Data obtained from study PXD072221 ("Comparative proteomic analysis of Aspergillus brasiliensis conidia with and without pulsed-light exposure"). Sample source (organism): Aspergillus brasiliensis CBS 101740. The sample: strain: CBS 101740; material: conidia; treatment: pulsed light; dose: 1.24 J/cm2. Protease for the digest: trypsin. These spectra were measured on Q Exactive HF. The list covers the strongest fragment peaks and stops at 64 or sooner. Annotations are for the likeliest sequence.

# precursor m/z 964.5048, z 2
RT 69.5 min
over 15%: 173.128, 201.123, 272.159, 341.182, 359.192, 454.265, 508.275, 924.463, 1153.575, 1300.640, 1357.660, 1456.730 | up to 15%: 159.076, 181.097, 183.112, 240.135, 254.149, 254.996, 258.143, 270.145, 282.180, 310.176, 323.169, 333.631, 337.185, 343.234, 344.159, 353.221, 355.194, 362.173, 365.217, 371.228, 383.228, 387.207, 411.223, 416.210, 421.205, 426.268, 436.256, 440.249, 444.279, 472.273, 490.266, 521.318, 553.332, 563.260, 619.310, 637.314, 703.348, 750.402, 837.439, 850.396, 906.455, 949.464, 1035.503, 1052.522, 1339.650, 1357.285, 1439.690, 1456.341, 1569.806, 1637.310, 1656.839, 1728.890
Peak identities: 310.176 is y2+ +YK, 411.223 is y3+ +T, 508.275 is y4+ +P, 637.314 is y5+ +E, 750.402 is y6+ +L, 837.439 is y7+ +S, 924.463 is y8+ +S, 1052.522 is y9+ +Q, 1153.575 is y10+ +T, 1300.640 is y11+ +F, 1357.660 is y12+ +G, 1456.730 is y13+ +V, 1569.806 is y14+ +I, 490.266 is y4-H2O+, 619.310 is y5-H2O+, 906.455 is y8-H2O+, 1035.503 is y9-NH3+, 1339.650 is y12-H2O+, 1439.690 is y13-NH3+, 173.128 is int SL-CO, 183.112 is int SL-H2O, 201.123 is int SL, 344.159 is int PTY-H2O, 362.173 is int PTY
Proposed sequence: VVC[+57.0215]IVGFTQSSLEPTYK
Estimated probability: 90%
Calculated monoisotopic mass: 1926.9761 Da; Precursor mass error: +9.8 ppm; Cleavages seen: 13 of 16; Species: Aspergillus brasiliensis; Termini: one end was not made by the enzyme; Order not fixed by the main ion series: V1-C3, Y16-K17